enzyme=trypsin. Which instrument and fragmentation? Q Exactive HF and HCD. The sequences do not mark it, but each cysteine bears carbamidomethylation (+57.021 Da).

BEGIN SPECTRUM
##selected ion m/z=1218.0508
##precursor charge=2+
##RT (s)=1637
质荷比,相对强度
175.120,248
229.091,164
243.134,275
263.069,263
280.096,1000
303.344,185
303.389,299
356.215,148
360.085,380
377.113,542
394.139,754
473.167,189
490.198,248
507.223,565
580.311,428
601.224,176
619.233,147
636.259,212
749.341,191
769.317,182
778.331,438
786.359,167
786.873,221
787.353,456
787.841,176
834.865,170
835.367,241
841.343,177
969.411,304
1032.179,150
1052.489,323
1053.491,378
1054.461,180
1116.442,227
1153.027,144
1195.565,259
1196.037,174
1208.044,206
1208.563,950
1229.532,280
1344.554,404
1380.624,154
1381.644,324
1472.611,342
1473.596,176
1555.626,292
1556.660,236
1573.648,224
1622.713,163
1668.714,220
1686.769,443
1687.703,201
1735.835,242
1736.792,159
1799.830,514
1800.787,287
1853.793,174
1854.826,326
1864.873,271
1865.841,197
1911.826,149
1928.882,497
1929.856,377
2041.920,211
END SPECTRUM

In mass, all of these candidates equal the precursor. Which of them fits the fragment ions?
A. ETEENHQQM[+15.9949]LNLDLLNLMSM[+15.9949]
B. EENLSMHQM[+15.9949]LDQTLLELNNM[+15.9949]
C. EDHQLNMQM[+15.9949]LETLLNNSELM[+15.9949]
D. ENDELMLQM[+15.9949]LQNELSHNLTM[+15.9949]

Final answer: B, EENLSMHQM[+15.9949]LDQTLLELNNM[+15.9949].

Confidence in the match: very strong
Identified fragments: 229.091 -> internal NN, 243.134 -> internal LE, 263.069 -> y2-NH3, 280.096 -> y2, 356.215 -> internal LLE, 377.113 -> y3-NH3, 394.139 -> y3, 490.198 -> y4-NH3, 507.223 -> y4, 619.233 -> y5-NH3, 636.259 -> y5, 749.341 -> y6, 778.331 -> b13-H2O^2+, 834.865 -> b14-H2O^2+, 835.367 -> b14-NH3^2+, 841.343 -> b7, 969.411 -> b8, 1116.442 -> b9, 1229.532 -> b10, 1344.554 -> b11, 1472.611 -> b12, 1555.626 -> b13-H2O, 1556.660 -> b13-NH3, 1573.648 -> b13, 1668.714 -> b14-H2O, 1686.769 -> b14, 1735.835 -> b15-CH4SO, 1799.830 -> b15, 1864.873 -> b16-CH4SO, 1911.826 -> b16-NH3, 1928.882 -> b16, 2041.920 -> b17